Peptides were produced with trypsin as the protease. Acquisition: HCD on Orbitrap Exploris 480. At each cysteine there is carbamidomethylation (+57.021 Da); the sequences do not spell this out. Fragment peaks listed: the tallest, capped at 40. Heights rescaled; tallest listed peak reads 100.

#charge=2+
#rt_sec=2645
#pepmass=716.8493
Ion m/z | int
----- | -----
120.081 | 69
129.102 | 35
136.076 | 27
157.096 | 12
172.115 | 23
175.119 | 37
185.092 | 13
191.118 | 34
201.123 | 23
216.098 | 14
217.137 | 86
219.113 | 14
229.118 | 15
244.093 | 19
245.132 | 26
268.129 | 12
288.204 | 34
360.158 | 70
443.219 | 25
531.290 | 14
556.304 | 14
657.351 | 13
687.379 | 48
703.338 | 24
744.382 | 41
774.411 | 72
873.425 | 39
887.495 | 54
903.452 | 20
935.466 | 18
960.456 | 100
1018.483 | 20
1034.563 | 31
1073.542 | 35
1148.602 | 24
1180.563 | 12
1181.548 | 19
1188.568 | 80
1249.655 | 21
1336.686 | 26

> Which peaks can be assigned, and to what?
ion	m/z
y1 +R	175.119
y3 +HM	443.219
y4 +I	556.304
y5 +T	657.351
y6 +S	744.382
y7 +E	873.425
y8 +S	960.456
y9 +L	1073.542
y10 +D	1188.568
b2 +ML	245.132
b3 +D	360.158
a2	217.137
internal LS	201.123
internal LD	229.118

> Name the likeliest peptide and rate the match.
MLDLSESTIHMR, 0.99

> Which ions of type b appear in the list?
b2 and b3.

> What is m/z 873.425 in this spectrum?
m/z: 873.425 | Ion: y7 | Description: the last 7 residues (ESTIHMR), charge 1+

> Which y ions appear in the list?
y1, y3, y4, y5, y6, y7, y8, y9 and y10.